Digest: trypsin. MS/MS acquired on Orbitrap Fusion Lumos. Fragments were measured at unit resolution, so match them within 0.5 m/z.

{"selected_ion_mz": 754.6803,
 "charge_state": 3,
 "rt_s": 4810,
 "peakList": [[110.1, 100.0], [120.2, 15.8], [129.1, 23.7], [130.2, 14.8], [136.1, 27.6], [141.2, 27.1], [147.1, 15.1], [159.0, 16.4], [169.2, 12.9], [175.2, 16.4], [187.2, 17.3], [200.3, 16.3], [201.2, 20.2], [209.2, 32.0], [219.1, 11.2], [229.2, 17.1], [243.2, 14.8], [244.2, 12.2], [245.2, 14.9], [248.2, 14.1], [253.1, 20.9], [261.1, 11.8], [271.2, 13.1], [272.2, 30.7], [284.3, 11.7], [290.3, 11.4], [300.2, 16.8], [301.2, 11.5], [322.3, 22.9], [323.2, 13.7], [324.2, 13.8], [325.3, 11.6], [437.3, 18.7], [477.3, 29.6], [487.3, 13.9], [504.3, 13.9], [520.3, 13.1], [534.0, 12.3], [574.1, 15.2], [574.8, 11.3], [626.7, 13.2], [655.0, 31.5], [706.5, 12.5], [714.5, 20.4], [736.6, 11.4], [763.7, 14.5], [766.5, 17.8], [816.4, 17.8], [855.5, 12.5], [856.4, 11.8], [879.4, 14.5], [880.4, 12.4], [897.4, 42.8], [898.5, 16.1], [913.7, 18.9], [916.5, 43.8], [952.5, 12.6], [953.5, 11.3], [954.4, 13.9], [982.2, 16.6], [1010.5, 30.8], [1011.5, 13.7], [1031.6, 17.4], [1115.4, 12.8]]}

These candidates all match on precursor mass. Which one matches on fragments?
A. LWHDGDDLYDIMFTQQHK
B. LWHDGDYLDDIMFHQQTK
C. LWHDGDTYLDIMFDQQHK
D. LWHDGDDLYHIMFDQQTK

D (LWHDGDDLYHIMFDQQTK). The number of matched b and y ions is 11 for A, 13 for B, 9 for C and 18 for D.

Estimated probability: 0.99
Assigned peaks:
147.1: y1 +K
248.2: y2 +T
504.3: y4 +QQ
766.5: y6 +FD
897.4: y7 +M
1010.5: y8 +I
913.7: y15 2+
982.2: y16 2+ +H
655.0: y16 3+
300.2: b2 +LW
437.3: b3 +H
219.1: b3 2+
952.5: b8
1115.4: b9 +Y
129.1: y1-H2O
487.3: y4-NH3
879.4: y7-H2O
272.2: a2
110.1: imm(H)
120.2: imm(F)
136.1: imm(Y)
159.0: imm(W)
898.5: y7 M+1
1011.5: y8 M+1